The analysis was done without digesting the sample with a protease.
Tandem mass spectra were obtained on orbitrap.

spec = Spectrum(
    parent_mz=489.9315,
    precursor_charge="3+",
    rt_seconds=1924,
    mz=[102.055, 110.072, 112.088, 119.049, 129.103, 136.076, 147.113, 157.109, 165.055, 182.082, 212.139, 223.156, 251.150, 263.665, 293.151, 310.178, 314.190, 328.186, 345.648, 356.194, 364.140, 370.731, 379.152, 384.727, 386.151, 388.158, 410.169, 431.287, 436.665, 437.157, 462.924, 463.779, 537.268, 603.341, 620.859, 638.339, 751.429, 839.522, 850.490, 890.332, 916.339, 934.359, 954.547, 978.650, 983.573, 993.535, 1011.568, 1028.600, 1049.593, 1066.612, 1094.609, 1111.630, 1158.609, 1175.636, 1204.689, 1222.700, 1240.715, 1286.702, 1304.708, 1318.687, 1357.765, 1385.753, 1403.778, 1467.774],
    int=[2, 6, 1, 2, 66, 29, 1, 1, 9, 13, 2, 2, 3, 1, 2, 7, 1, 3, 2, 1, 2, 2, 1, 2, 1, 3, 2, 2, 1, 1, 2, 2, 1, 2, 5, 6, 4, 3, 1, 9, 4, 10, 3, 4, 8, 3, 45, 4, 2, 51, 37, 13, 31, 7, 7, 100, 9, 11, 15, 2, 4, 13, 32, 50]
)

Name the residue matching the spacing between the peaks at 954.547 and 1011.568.
A residue mass of 57.021, that of glycine (G), matches the observed gap of 57.021.

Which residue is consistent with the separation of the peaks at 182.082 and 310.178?
The gap comes to 128.096. The residue that fits is lysine (K), residue mass 128.095.

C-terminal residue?
Y, that is, tyrosine.

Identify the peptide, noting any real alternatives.
RVNREIVSGM(+15.99)KY - 0.99

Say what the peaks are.
182.082 -> y_1; 310.178 -> y_2; 263.665 -> b_4^2; 328.186 -> b_5^2; 384.727 -> b_6^2; 954.547 -> b_8; 1011.568 -> b_9; 1158.609 -> b_10; 1286.702 -> b_11; 293.151 -> y_2-NH3; 537.268 -> y_5-CH4SO; 638.339 -> b_5-NH3; 751.429 -> b_6-NH3; 850.490 -> b_7-NH3; 1094.609 -> b_10-CH4SO; 1222.700 -> b_11-CH4SO; 983.573 -> a_9; 1467.774 -> precursor; 102.055 -> Imm-E; 112.088 -> Imm-R-NH3; 136.076 -> Imm-Y